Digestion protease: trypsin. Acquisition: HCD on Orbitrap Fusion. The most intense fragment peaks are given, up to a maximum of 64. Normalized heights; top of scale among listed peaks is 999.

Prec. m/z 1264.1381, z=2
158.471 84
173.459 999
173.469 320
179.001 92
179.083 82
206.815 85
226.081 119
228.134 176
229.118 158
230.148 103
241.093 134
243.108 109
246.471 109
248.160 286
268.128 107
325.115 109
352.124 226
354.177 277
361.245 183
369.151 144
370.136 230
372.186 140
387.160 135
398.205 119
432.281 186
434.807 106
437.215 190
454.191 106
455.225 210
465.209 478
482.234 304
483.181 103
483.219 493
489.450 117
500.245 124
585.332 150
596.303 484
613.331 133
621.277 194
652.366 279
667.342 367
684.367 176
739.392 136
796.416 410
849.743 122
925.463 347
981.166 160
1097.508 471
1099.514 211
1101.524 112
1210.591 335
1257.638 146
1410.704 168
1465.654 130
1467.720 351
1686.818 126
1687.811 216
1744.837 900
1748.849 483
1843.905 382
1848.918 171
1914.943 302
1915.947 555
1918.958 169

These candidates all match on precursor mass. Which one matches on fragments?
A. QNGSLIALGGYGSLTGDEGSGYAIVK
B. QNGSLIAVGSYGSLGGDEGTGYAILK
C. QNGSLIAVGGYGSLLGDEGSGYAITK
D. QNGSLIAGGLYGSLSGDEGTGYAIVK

C (QNGSLIAVGGYGSLLGDEGSGYAITK).

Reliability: very strong
Peak identities:
| m/z | ion |
|---|---|
| 226.081 | b2-NH3 |
| 228.134 | int. AVG |
| 230.148 | y2-H2O |
| 243.108 | b2 |
| 248.160 | y2 |
| 361.245 | y3 |
| 369.151 | b4-H2O |
| 370.136 | b4-NH3 |
| 372.186 | int. NGSL |
| 387.160 | b4 |
| 432.281 | y4 |
| 482.234 | b5-H2O |
| 483.219 | b5-NH3 |
| 500.245 | b5 |
| 585.332 | a6 |
| 596.303 | b6-NH3 |
| 613.331 | b6 |
| 652.366 | y6 |
| 667.342 | b7-NH3 |
| 684.367 | b7 |
| 739.392 | y7 |
| 796.416 | y8 |
| 925.463 | y9 |
| 1097.508 | y11 |
| 1210.591 | y12 |
| 1410.704 | y14 |
| 1467.720 | y15 |
| 1687.811 | y17 |
| 1744.837 | y18 |
| 1843.905 | y19 |
| 1914.943 | y20 |
| 1915.947 | y20 M+1 |